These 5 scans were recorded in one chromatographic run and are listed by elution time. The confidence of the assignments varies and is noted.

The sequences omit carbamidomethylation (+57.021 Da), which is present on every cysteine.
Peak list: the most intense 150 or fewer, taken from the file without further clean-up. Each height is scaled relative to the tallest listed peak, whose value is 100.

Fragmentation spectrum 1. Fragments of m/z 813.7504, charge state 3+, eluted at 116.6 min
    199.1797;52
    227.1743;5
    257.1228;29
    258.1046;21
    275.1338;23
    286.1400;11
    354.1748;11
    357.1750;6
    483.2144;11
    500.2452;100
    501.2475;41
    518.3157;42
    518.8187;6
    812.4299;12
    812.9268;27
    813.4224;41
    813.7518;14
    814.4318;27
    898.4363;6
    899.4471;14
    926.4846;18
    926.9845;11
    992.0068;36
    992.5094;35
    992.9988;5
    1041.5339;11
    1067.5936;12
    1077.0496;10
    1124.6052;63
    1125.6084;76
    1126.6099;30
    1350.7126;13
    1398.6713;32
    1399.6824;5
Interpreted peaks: 926.48 y16++, 992.01 y17++ +M, 1041.53 y18++ +V, 1077.05 y19++ +A, 286.14 b3 +GEV, 357.18 b4 +A, 813.42 precursor+++, 813.75 precursor+++ 13C, 926.98 y16++ 13C, 992.51 y17++ 13C
Suggested sequence: GEVAVMDIHDETGKVIVEQGRR isolated at M+1, 0.60; alternatively anything else, 0.40

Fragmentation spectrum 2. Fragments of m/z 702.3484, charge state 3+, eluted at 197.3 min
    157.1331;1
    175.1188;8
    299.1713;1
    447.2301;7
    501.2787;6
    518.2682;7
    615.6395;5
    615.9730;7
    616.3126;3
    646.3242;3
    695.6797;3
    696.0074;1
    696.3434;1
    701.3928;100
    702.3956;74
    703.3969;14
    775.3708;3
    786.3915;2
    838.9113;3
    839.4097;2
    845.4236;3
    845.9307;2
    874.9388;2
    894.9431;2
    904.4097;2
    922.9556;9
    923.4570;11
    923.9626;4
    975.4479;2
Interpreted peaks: 175.12 y1 +R, 447.23 y4 +GQS, 518.27 y5 +A, 646.32 y6 +Q, 775.37 y7 +E, 904.41 y8 +E, 975.45 y9 +A, 299.17 b3 +ALN, 157.13 a2
Suggested sequence: ALNVNVEELFAEEQAGQSR isolated at M+1, 0.90
Modified residues: none
Elemental formula: C89H142N26O33
Calculated monoisotopic mass: 2103.0233 Da
Source protein: Transcriptional regulator (Cro/CI family) (PP_3125, Q88I76)

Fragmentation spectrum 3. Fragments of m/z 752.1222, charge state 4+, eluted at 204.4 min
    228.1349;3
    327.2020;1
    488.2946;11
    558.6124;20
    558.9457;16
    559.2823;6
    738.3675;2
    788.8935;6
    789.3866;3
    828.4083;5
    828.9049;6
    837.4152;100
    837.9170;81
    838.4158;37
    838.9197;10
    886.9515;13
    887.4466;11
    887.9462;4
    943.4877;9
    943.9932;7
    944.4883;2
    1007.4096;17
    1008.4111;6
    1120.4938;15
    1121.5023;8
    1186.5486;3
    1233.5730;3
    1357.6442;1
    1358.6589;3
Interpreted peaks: 488.29 y4, 738.37 y12++, 788.89 y13++ +T, 837.42 y14++ +P, 558.61 y14+++, 886.95 y15++ +V, 943.49 y16++ +L, 1007.41 b10, 1120.49 b11 +I, 1233.57 b12 +L, 828.41 y14-H2O++, 828.90 y14-NH3++, 558.95 y14+++ 13C, 559.28 y14+++ 13C2, 837.92 y14++ 13C, 838.42 y14++ 13C2, 838.92 y14++ 13C3, 887.45 y15++ 13C, 887.95 y15++ 13C2, 943.99 y16++ 13C, 944.49 y16++ 13C2, 1008.41 b10 13C, 1121.50 b11 13C
Suggested sequence: LAGMEDGFGEILVPTEEVVEMRN[Deamidated]GQKR, 0.80; alternatively anything else, 0.20

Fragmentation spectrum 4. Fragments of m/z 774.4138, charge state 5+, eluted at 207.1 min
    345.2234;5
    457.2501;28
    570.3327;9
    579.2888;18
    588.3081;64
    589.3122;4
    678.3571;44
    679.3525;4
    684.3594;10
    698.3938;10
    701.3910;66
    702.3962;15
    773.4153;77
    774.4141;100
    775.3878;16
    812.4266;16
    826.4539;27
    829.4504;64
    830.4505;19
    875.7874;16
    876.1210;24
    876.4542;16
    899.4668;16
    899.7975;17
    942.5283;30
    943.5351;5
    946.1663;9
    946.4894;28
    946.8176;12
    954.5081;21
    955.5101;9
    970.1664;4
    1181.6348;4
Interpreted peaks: 345.22 y3 +IGR, 588.31 y5 +NE, 701.39 y6 +L, 829.45 y7 +Q, 942.53 y8 +L, 579.29 b5, 678.36 b6 +V, 875.79 b25+++, 899.47 b26+++ +A, 684.36 y6-NH3, 812.43 y7-NH3, 826.45 b16-H2O++, 589.31 y5 13C, 702.40 y6 13C, 830.45 y7 13C, 876.12 b25+++ 13C, 876.45 b25+++ 13C2, 899.80 b26+++ 13C, 943.54 y8 13C
Suggested sequence: RATSYVPGSIASITHKVDVNTLEQGAASALQLNEIGR isolated at M+1, 0.85; alternatively anything else, 0.15
Modified residues: none
Elemental formula: C166H276N50O56
Calculated monoisotopic mass: 3866.0286 Da
Source protein: Sulfate adenylyltransferase subunit 1 (cysNC, Q88NA8)

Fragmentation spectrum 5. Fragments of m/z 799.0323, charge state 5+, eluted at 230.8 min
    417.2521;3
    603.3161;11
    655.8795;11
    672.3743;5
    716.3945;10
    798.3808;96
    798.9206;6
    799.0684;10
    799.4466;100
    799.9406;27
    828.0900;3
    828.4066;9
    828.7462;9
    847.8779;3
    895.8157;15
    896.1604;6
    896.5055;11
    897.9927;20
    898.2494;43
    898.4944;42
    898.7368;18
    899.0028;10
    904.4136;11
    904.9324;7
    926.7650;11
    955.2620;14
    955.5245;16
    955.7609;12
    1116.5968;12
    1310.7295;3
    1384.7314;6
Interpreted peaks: 417.25 y3 +NRK, 603.32 y5 +AD, 716.39 y6 +L, 1310.73 y12, 655.88 y12++, 895.82 y24+++
Suggested sequence: TANNPLLQSHDLPPFSQIRAEHVLPAIEAILADNRK isolated at M+2, 0.45; alternatively TANN[Deamidated]PLLQSHDLPPFSQIRAEHVLPAIEAILADNRK isolated at M+1, 0.05; alternatively TAN[Deamidated]NPLLQSHDLPPFSQIRAEHVLPAIEAILADNRK isolated at M+1, 0.05; alternatively anything else, 0.45
The 1 Da shift has two readings: isotope or deamidation.

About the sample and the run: The sample was prepared from Pseudomonas putida KT2440. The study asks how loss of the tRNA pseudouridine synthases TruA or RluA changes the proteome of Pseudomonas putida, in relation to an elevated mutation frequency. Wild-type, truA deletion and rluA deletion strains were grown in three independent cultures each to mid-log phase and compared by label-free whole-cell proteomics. Recorded for this sample: strain: PaW85 (KT2440 isogenic); material: whole cells; genotype: truA deletion; medium: M9 glucose + casamino acids; time: mid-log phase. Protease: trypsin. Spectra were acquired on LTQ Orbitrap XL.